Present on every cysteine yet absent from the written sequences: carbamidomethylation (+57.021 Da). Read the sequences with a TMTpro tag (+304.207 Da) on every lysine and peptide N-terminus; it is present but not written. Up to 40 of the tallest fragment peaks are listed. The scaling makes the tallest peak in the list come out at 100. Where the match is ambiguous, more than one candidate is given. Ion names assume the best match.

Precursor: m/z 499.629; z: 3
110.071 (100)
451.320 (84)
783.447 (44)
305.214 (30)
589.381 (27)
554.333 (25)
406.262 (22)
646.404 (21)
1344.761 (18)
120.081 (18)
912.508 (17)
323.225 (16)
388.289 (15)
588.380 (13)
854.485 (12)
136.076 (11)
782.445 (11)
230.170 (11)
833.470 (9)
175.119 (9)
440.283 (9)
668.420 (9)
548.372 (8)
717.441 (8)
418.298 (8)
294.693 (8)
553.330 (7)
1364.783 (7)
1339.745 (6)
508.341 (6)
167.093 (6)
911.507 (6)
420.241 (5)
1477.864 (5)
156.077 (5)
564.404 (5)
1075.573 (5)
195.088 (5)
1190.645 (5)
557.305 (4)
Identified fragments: 451.320 (y1 +K) | 588.380 (y2 +H) | 294.693 (y2++) | 406.262 (b1 +T) | 553.330 (b2 +F) | 110.071 (imm. H) | 120.081 (imm. F) | 305.214 (cleaved tag)
Suggested sequence: TFLDAGHK
Confidence: good, 95%
Molecular formula: C56[13C]14H111N13[15N]4O18 | Calculated monoisotopic mass: 1495.8644 Da | Cleavages seen: 4 of 7 | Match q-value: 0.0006 | Protein: Protein disulfide-isomerase A3 (Pdia3, P11598) | Protein's organism: Rattus norvegicus | Precursor neutral mass: 1495.865 Da

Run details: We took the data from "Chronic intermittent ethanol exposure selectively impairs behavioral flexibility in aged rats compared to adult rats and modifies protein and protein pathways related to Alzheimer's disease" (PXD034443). The biological material was derived from Rattus norvegicus. Protease used: trypsin. The instrument used was Q Exactive HF.